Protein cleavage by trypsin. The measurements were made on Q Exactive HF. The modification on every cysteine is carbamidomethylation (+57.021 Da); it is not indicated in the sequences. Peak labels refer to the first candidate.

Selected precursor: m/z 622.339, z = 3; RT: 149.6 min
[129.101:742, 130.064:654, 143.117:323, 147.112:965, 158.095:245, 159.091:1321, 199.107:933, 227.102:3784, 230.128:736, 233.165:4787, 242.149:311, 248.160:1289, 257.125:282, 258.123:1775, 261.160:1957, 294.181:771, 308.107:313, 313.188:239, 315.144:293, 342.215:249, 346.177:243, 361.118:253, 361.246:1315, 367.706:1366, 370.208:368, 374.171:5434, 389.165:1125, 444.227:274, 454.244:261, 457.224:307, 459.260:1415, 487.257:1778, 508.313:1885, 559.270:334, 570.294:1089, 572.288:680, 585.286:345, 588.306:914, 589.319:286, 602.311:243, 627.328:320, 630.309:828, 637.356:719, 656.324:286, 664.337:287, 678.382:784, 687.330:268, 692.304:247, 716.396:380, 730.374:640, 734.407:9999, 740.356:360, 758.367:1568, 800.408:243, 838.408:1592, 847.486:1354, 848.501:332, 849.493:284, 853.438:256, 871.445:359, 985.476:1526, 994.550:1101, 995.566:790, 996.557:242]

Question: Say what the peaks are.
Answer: 129.10 y1-18, 147.11 y1, 159.09 imm. W, 199.11 internal PE-28, 227.10 internal PE, 230.13 a2, 233.17 internal IF-28, 242.15 internal LGA, 248.16 y2, 257.13 internal GAAG, 258.12 b2, 261.16 internal IF, 313.19 internal LGAA, 361.25 y3, 367.71 y6^2+, 374.17 internal PEF, 389.17 b3, 487.26 internal FIPE, 508.31 y4, 559.27 b5, 588.31 internal PEFLT, 602.31 a6, 630.31 b6, 637.36 y5, 716.40 y6-18, 730.37 a8, 734.41 y6, 740.36 b8-18, 758.37 b8, 847.49 y7, 853.44 b9-18, 871.45 b9, 994.55 y8

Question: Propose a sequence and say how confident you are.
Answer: WAMLGAAGIFIPEFLTK 98%

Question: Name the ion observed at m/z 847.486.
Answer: The signal at m/z 847.486 is annotated y7: the last 7 residues (IPEFLTK), charge 1+.

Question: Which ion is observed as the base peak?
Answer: mz=734.407; ion=y6; description=the last 6 residues (PEFLTK), charge 1+

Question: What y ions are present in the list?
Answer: y1, y2, y3, y4, y5, y6, y7 and y8.